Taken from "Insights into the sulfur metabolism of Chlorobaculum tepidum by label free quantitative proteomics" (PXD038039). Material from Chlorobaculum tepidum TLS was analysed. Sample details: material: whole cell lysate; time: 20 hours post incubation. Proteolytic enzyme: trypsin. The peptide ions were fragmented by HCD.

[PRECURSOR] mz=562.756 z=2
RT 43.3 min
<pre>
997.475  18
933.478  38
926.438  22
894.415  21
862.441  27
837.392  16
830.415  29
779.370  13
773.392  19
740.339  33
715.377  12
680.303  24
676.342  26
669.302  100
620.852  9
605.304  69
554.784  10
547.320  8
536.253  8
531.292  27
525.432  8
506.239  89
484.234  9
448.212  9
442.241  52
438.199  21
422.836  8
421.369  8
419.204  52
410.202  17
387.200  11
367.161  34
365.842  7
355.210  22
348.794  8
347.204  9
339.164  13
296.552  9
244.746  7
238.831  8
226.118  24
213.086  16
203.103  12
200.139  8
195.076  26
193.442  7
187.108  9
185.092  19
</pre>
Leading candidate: ETGPAYSPM[Oxidation]R (prob. 99%)
Elemental formula: C47H73N13O17S
Monoisotopic mass: 1123.4968 Da
Cleavages seen: 6 of 9
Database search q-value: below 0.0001
Taxon: Chlorobaculum tepidum
Measured neutral mass: 1123.497 Da
Fragment ions: y5 = 669.302, y4 = 506.239, y5-CH4SO = 605.304, y4-CH4SO = 442.241, y3 = 419.204, b4-H2O = 367.161, y6 = 740.339, y8-CH4SO = 830.415, y6-CH4SO = 676.342, internal GPA = 226.118, y3-CH4SO = 355.210, y8 = 894.415, b5-H2O = 438.199, y7-CH4SO = 773.392, b2-H2O = 213.086, y7 = 837.392, a2 = 203.103